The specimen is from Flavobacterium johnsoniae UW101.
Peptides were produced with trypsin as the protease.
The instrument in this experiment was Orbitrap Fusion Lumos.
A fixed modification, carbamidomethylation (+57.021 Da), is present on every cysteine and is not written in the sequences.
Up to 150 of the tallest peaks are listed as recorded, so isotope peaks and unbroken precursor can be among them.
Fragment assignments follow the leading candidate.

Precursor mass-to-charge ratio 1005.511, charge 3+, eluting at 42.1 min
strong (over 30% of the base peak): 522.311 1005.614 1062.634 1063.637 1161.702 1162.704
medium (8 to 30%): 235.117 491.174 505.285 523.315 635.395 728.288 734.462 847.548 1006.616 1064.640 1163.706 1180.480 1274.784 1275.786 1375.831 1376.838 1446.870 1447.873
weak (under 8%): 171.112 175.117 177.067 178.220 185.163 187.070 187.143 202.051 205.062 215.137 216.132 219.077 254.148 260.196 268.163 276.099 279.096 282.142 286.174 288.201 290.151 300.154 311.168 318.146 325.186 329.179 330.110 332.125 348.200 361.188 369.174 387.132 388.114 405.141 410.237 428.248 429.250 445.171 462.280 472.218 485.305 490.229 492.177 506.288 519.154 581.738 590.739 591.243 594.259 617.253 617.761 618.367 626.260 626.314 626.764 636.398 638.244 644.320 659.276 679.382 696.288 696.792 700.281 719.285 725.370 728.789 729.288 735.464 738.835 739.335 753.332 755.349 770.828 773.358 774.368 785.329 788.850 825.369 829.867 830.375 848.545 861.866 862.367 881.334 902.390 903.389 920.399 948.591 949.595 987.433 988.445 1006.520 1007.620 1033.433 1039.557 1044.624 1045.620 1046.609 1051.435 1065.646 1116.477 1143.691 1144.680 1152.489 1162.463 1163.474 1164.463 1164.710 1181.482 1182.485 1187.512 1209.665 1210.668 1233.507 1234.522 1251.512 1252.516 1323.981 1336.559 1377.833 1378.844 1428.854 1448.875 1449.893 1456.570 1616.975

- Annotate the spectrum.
  1062.634 = y10, 1063.637 = y10 13C, 1161.702 = y11, 522.311 = y4, 1162.704 = y11 13C, 734.462 = y6, 1375.831 = y13, 505.285 = y4-NH3, 1064.640 = y10 13C2, 1446.870 = y14, 523.315 = y4 13C, 635.395 = y5, 1274.784 = y12, 1447.873 = y14 13C, 1275.786 = y12 13C, 1163.706 = y11 13C2, 1376.838 = y13 13C, 235.117 = int PH, 728.288 = b13++, 847.548 = y7, 1180.480 = b10, 1251.512 = b11, 216.132 = int SK, 735.464 = y6 13C, 948.591 = y8, 848.545 = y7 13C, 175.117 = y1, 1051.435 = b9, 268.163 = int IAT-H2O, 1045.620 = y10-H2O 13C, 1252.516 = b11 13C, 644.320 = b6, 581.738 = b10-H2O++, 949.595 = y8 13C, 920.399 = b8, 1448.875 = y14 13C2, 215.137 = int TL, 1233.507 = b11-H2O, 1181.482 = b10 13C, 1044.624 = y10-H2O, 626.314 = b6-H2O, 626.260 = b11++, 276.099 = int AM[Oxidation]G, 318.146 = int M[Oxidation]GI, 636.398 = y5 13C, 728.789 = b13++ 13C, 626.764 = b11++ 13C, 755.349 = b7-H2O, 729.288 = b13++ 13C2, 1162.463 = b10-H2O, 1377.833 = y13 13C2, 506.288 = y4-NH3 13C, 1033.433 = b9-H2O, 1182.485 = b10 13C2, 187.070 = b2, 1144.680 = y11-NH3, 1143.691 = y11-H2O, 1163.474 = b10-H2O 13C, 205.062 = int M[Oxidation]G, 405.141 = int EAM[Oxidation]G, 617.253 = b11-H2O++, 219.077 = int AM[Oxidation], 902.390 = b8-H2O, 773.358 = b7, 1164.710 = y11 13C3, 719.285 = b13-H2O++, 1428.854 = y14-H2O, 286.174 = int IAT, 282.142 = b3-H2O, 862.367 = b16-NH3++, 903.389 = b8-H2O 13C, 1378.844 = y13 13C3, 987.433 = b9-CH4SO, 187.143 = int TL-CO, 590.739 = b10++, 774.368 = b7 13C, 1187.512 = b11-CH4SO, 369.174 = b4-H2O, 171.112 = int GI, 300.154 = b3, 1152.489 = a10, 1039.557 = y20-NH3++, 329.179 = int GGTI, 288.201 = y2, 618.367 = y5-NH3, 1616.975 = y16, 988.445 = b9-CH4SO 13C, 177.067 = int M[Oxidation]G-CO, 332.125 = int MEA, 348.200 = int IPH, 1065.646 = y10 13C3, 861.866 = b16-H2O++, 1116.477 = b10-CH4SO, 591.243 = b10++ 13C

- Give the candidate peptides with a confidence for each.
  EGISKEEM[Oxidation]MEAM[Oxidation]GIATLVGGTIVIPHLR
Certainty: almost certain

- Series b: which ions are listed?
  b2, b3, b6, b7, b8, b9, b10, b11 and b13.

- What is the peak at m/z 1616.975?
  m/z 1616.975 is y16: the last 16 residues (GIATLVGGTIVIPHLR), charge 1+.

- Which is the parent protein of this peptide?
  Alkylhydroperoxidase like protein, AhpD family (Fjoh_0284, A5FNA7), residues 75 to 102.

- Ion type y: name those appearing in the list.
  y1, y2, y4, y5, y6, y7, y8, y10, y11, y12, y13, y14 and y16.